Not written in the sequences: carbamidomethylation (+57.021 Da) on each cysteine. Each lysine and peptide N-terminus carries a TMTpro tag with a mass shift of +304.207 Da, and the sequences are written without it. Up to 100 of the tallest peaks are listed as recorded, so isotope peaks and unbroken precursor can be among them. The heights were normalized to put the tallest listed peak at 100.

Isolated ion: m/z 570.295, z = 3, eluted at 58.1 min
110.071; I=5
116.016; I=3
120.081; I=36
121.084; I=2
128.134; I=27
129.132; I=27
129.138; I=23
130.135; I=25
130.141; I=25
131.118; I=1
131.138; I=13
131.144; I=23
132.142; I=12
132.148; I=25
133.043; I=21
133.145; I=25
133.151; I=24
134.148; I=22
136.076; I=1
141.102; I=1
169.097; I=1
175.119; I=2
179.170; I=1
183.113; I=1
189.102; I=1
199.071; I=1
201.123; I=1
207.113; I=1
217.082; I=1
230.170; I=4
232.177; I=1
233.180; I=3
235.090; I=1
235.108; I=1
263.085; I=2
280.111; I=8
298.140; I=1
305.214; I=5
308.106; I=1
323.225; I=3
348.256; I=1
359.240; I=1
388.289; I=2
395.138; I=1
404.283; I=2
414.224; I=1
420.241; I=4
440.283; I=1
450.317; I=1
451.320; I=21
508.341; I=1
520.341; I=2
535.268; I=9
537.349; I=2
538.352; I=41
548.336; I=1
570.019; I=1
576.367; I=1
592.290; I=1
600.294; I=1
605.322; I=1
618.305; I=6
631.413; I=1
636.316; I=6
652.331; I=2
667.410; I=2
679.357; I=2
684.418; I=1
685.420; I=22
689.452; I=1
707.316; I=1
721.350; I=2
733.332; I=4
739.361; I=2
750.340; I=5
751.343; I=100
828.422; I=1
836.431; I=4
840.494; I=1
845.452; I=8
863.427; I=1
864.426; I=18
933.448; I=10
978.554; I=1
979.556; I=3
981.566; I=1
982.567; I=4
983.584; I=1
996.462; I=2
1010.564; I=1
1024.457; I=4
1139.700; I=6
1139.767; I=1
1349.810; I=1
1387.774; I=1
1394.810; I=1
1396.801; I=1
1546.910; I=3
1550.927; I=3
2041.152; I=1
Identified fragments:
451.320 → y1
538.352 → y2
685.420 → y3
845.452 → y4
420.241 → b1
535.268 → b2
636.316 → b3
751.343 → b4
864.426 → b5
1024.457 → b6
520.341 → y2-H2O
667.410 → y3-H2O
828.422 → y4-NH3
414.224 → y4-H2O²⁺
618.305 → b3-H2O
733.332 → b4-H2O
836.431 → a5
996.462 → a6
199.071 → internal-DT-H2O
207.113 → internal-FS-CO
217.082 → internal-DT
235.108 → internal-FS
280.111 → internal-CF-CO
308.106 → internal-CF
395.138 → internal-CFS
120.081 → immonium F
133.043 → immonium C(cam)
305.214 → intact tag
128.134 → tag reporter
129.132 → tag reporter
129.138 → tag reporter
130.135 → tag reporter
130.141 → tag reporter
131.138 → tag reporter
131.144 → tag reporter
132.142 → tag reporter
132.148 → tag reporter
133.145 → tag reporter
133.151 → tag reporter
134.148 → tag reporter
121.084 → immonium F iso1
Top hit: DDTDICFSK
Certainty: very high, 99%
Could also be: nothing close
Modified residues: only the fixed ones
Molecular formula: C61[13C]14H119N13[15N]4O25S
Explained intensity: 85%
Backbone bonds with an ion: 8 of 8
Neutral mass: 1707.863 Da

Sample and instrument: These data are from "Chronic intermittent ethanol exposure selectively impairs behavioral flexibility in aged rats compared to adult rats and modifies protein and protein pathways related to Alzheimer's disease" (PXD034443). The sample was sourced from Rattus norvegicus. The sample: material: hippocampus; time: aged (70 weeks old at start); tmt mix: ethanol gavage and water gavage rats; fraction: 18. Protease used: trypsin. Instrument for these spectra: Q Exactive HF.